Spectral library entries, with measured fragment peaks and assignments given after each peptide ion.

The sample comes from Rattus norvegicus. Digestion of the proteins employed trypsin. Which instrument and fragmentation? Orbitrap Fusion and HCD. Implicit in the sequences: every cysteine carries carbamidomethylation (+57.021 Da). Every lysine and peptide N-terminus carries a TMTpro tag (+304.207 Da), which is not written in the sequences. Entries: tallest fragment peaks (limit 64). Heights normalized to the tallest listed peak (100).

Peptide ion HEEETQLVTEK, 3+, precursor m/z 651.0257
456.723:100% = b5-H2O^2+,
681.410:88% = y3,
415.204:83% = b4^2+,
451.320:76% = y1,
350.683:71% = b3^2+,
529.757:51% = b6^2+,
442.273:48% = b1,
520.752:46% = b6-H2O^2+,
465.728:45% = b5^2+,
580.363:42% = y2,
474.241:40%,
780.479:30% = y4,
286.162:28% = b2^2+,
571.316:27% = b2,
465.236:25%,
829.401:22% = b4,
700.359:21% = b3,
230.170:21%,
305.214:20% = cleaved tag,
401.207:17%,
230.114:17% = internal TQ,
912.439:16% = b5-H2O,
221.640:16% = b1^2+,
336.685:15%,
930.449:13% = b5,
447.717:12%,
586.299:11% = b7^2+,
414.278:11% = a1,
452.229:11%,
594.351:10%,
388.288:10%,
233.180:9%,
1058.506:9% = b6,
515.760:9%,
207.643:9%,
451.731:8%,
893.563:8% = y5,
231.098:8% = internal ET,
203.103:8% = internal ET-CO,
213.087:8% = internal ET-H2O,
173.500:8%,
259.092:7% = internal EE,
443.715:7%,
185.165:7%,
406.199:7% = b4-H2O^2+,
241.082:7% = internal EE-H2O,
506.754:6%,
272.164:6%,
801.406:6% = a4,
562.352:5% = y2-H2O,
341.146:5%,
507.745:5%,
197.128:5%,
232.177:5%,
342.129:5%,
784.416:5%,
281.680:4% = y2-H2O^2+,
443.226:4%,
357.177:4%,
442.725:4%,
214.155:4%,
672.364:4% = a3,
159.076:4%,
663.399:4% = y3-H2O
Confidence in the match: 99%

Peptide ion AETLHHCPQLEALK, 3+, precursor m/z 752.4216
451.320:100% = y1,
719.426:97% = b4,
856.485:71% = b5,
173.499:61%,
1102.679:56% = y7,
230.170:46%,
577.291:42% = b7^2+,
606.342:41% = b3,
323.225:39%,
497.275:39% = b6^2+,
635.441:38% = y3,
305.214:36% = cleaved tag,
563.293:35%,
564.404:34% = y2,
734.480:31%,
428.746:29% = b5^2+,
828.490:25% = a5,
298.097:25% = internal HC,
376.252:22% = b1,
764.483:21% = y4,
877.567:20% = y5,
348.256:20% = a1,
226.119:18% = internal PQ,
175.119:17%,
155.093:17%,
418.299:16%,
701.415:16% = b4-H2O,
233.180:16%,
689.846:14% = b9^2+,
136.076:14%,
388.288:14%,
232.177:14%,
505.294:13% = b2,
554.292:13%,
483.278:13%,
531.786:12%,
993.543:12% = b6,
562.317:12%,
505.788:11%,
691.432:11% = a4,
1049.063:11%,
452.284:10%,
352.188:10%,
392.247:10%,
326.135:9%,
414.749:9%,
270.102:9% = internal HC-CO,
386.149:9% = internal CPQ,
893.445:9%,
317.678:9%,
539.283:8% = internal PQLEA,
339.203:8% = internal PQL,
846.430:8% = b12^2+,
588.331:8% = b3-H2O,
732.393:7%,
468.245:7% = internal PQLE,
173.149:7%,
708.361:7%,
322.241:7%,
451.336:7%,
550.388:7%,
326.191:7%,
281.070:7%,
390.304:7%
Confidence in the match: 99%